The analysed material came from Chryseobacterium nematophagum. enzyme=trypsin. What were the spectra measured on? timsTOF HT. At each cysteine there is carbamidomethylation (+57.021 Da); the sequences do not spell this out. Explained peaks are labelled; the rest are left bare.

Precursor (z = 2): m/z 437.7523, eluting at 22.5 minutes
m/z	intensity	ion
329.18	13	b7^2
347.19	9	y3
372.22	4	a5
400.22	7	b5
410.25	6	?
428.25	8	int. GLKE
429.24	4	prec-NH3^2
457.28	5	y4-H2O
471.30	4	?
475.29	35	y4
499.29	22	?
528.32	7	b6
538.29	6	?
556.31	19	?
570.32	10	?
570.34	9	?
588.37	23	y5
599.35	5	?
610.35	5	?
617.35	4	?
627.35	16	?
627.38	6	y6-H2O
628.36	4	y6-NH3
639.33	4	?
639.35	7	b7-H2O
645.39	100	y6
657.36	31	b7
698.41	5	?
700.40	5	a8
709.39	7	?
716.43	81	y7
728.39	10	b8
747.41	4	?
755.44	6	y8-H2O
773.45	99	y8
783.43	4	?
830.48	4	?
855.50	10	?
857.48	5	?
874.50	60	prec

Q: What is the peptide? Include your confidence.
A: TGAGLKEAK, firm, 99%

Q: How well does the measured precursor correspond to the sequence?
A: Since the calculated m/z is 437.7533, the error works out to -2.2 ppm.

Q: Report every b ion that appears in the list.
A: b5, b6, b7 and b8.